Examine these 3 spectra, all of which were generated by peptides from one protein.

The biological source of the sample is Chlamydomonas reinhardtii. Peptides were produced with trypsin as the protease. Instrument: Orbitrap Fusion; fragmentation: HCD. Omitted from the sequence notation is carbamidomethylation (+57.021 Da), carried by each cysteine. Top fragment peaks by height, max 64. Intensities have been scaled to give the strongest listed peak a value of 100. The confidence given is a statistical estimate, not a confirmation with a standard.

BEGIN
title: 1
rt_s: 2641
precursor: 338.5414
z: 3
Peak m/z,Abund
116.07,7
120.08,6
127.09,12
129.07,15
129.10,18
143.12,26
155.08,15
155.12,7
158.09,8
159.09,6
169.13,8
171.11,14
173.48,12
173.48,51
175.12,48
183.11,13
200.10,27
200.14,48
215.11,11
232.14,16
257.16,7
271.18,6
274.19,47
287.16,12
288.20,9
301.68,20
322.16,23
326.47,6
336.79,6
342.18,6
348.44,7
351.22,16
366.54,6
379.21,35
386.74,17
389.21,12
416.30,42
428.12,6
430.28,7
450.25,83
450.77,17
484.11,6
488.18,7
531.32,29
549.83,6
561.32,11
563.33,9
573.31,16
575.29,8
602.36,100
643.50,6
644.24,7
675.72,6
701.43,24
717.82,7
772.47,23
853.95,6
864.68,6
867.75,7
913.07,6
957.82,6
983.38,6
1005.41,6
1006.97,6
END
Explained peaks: y5+ (602.36), y3-NH3++ (200.14), y1+ (175.12), y3+ (416.30), y4+ (531.32), internal-GAA (200.10), a2+ (143.12), y6+ (701.43), y7+ (772.47), y5++ (301.68), y9++ (450.77), y7++ (386.74), y6++ (351.22), internal-GA (129.07), b2+ (171.11), y2+ (288.20), y1-NH3+ (158.09), y4-H2O++ (257.16), y2-NH3+ (271.18)
Peptide: LGAAVADKLR
Est. probability: 0.99
Runners-up: none found

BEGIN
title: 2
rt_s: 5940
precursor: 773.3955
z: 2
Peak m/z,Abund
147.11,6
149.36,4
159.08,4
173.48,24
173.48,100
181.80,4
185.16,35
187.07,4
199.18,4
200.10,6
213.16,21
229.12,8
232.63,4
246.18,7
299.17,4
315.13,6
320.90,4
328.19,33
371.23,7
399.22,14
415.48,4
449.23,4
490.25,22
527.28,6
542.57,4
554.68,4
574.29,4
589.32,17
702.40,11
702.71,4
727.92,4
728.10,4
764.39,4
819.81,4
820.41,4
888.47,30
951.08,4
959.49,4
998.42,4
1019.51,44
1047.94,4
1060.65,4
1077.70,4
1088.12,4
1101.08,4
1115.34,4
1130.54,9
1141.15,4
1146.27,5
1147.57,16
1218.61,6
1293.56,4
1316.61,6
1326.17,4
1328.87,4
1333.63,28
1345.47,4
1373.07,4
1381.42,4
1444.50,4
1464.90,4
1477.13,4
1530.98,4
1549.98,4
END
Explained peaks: y9+ (1019.51), a2+ (185.16), b3+ (328.19), y8+ (888.47), y12+ (1333.63), y4+ (490.25), b2+ (213.16), y5+ (589.32), y10+ (1147.57), b4+ (399.22), y6+ (702.40), y10-NH3+ (1130.54), internal-LD (229.12), y2+ (246.18), a4+ (371.23), y1+ (147.11), b5+ (527.28), internal-DAQ (315.13), y12-NH3+ (1316.61), internal-AQ (200.10), y11+ (1218.61), internal-DA (187.07), prec-H2O++ (764.39), internal-DA-CO (159.08), y10++ (574.29)
Peptide: VLDAQMDALVDEVK
Est. probability: 0.99
Runners-up: none found

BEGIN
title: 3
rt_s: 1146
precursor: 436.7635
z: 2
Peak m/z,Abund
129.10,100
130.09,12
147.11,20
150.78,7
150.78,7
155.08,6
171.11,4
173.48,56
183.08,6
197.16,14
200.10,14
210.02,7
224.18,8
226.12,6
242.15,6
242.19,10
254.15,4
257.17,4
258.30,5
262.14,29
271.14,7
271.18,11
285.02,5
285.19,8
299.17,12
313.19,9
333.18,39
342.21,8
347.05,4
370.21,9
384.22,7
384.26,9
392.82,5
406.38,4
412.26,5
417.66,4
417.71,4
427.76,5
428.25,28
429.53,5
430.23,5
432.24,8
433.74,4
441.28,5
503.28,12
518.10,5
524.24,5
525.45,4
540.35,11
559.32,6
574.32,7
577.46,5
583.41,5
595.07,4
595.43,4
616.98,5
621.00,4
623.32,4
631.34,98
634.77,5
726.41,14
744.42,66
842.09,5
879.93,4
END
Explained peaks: y1-H2O+ (129.10), y7+ (631.34), y8+ (744.42), y3+ (333.18), y2+ (262.14), prec-NH3++ (428.25), y1+ (147.11), b8+ (726.41), internal-GAA (200.10), internal-GAAV (299.17), y1-NH3+ (130.09), y5+ (503.28), b6+ (540.35), b2+ (242.19), internal-LGAA (313.19), y4+ (432.24), b2-H2O+ (224.18), y6+ (574.32), internal-LGA (242.15), prec-H2O++ (427.76), b5+ (441.28), internal-LG (171.11)
Peptide: KLGAAVADK
Est. probability: 0.99
Runners-up: none found

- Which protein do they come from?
  Chloroplast triosephosphate isomerase (TIM, Q5S7Y5).

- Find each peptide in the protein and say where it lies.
  VLDAQMDALVDEVK (170-183), KLGAAVADK (223-231), LGAAVADKLR (224-233).

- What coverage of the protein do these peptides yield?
  25 out of 282 residues (9%).